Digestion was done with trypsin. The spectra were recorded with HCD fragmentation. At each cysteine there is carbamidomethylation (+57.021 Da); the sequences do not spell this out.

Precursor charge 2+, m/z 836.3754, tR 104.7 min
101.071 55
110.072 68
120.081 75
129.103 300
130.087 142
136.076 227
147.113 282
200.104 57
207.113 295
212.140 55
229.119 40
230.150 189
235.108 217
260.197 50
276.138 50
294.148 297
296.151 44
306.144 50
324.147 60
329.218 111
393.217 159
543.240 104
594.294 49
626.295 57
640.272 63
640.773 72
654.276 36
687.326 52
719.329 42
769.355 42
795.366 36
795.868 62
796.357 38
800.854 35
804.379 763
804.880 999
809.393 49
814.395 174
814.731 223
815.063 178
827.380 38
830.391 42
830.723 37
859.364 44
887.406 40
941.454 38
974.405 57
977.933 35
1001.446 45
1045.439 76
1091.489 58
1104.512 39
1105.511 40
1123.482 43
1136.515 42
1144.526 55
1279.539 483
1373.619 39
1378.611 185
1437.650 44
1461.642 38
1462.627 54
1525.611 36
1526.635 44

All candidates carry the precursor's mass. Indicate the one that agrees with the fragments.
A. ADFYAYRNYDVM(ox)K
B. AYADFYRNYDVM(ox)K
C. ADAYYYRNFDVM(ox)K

AYADFYRNYDVM(ox)K, choice B.

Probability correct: 0.99
Fragment ions: 120.08 is immonium F, 129.10 is y1-18, 130.09 is y1-17, 136.08 is immonium Y, 147.11 is y1, 207.11 is a2, 230.15 is y2-64, 235.11 is b2, 276.14 is y2-18, 294.15 is y2, 306.14 is b3, 329.22 is y3-64, 393.22 is y3, 594.29 is y9-64^2+, 626.30 is y9^2+, 640.27 is b10^2+, 640.77 is b10^2+ isotope, 654.28 is y5-17, 687.33 is y11-64^2+, 719.33 is y11^2+, 800.85 is y12^2+, 804.38 is precursor-64^2+, 804.88 is precursor-64^2+ isotope, 827.38 is precursor-18^2+, 887.41 is b7, 941.45 is y7, 1001.45 is b8, 1104.51 is y8, 1105.51 is y8 isotope, 1279.54 is b10, 1378.61 is b11, 1437.65 is y11, 1461.64 is b12-64